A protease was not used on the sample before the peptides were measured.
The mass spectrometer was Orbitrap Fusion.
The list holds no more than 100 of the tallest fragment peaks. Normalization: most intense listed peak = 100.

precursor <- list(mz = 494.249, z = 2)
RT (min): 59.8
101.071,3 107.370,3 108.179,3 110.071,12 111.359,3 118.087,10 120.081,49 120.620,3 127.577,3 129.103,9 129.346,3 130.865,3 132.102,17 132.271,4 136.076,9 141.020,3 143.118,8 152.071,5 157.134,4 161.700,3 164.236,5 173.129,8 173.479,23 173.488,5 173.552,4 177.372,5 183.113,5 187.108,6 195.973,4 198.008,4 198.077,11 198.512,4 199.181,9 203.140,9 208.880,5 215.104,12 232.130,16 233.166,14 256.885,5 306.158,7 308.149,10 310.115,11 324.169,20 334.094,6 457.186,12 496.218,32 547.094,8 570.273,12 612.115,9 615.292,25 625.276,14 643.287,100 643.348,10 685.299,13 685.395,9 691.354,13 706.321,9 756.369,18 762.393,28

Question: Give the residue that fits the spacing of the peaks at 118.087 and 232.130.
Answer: The distance between the peaks is 114.043, which fits the residue mass of asparagine (N), 114.043.

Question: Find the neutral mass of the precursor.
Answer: By the relation M = (m/z − 1.00728) × 2, M is 986.483 Da.

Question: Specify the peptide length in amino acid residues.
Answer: 9 residues in total.

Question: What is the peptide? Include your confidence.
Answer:
1. SVHGDFLNV: secure

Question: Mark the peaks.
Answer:
| m/z | ion |
|---|---|
| 110.07 | imm(H) |
| 118.09 | y1 |
| 120.08 | imm(F) |
| 187.11 | b2 |
| 215.10 | y2-NH3 |
| 232.13 | y2 |
| 306.16 | b3-H2O |
| 310.12 | int. HGD |
| 324.17 | b3 |
| 457.19 | int. HGDF |
| 496.22 | b5 |
| 615.29 | a6 |
| 625.28 | b6-H2O |
| 643.29 | b6 |
| 756.37 | b7 |

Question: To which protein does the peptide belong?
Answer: Probable bifunctional dTTP/UTP pyrophosphatase/methyltransferase protein (ASMTL, O95671), residues 188 to 196.